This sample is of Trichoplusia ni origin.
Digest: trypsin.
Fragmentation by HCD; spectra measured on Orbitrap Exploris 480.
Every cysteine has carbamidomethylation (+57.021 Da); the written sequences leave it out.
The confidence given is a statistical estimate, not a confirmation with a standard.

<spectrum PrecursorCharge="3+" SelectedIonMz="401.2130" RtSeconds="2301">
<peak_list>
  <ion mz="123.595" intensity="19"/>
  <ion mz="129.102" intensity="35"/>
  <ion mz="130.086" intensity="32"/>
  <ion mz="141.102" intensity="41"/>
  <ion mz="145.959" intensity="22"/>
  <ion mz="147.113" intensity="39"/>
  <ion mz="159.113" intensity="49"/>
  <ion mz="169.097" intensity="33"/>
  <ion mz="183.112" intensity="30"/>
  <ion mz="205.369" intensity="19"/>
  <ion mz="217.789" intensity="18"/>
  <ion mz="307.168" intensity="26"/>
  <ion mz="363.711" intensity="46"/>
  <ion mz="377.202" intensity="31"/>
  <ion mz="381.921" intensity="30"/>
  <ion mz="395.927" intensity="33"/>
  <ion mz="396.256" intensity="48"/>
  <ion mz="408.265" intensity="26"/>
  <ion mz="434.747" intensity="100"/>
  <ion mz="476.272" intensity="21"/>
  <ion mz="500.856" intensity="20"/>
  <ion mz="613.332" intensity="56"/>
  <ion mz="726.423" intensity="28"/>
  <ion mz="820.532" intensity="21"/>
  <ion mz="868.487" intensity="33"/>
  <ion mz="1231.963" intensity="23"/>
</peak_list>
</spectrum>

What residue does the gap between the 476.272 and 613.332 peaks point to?
Observed 137.060, residue mass 137.059, matched to histidine (H).

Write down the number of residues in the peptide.
Number of residues: 11.

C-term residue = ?
That is lysine (K).

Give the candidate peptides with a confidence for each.
M(ox)SVAALHVTEK
P(correct): 99%
Other possibilities: nothing close

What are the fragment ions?
ion	m/z
y1-H2O	129.102
y1-NH3	130.086
y1	147.113
y5 2+	307.168
y6 2+	363.711
y3	377.202
y8 2+	434.747
y4	476.272
y5	613.332
y6	726.423
y8	868.487

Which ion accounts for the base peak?
mz=434.747; ion=y8 2+; description=the last 8 residues (AALHVTEK), charge 2+

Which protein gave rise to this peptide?
Large ribosomal subunit protein eL18 (LOC113498215, A0A7E5W030), residues 623 to 633.

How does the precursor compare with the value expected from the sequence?
We calculate m/z 401.2130, so the error is -0.1 ppm.

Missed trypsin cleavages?
Missed sites: 0.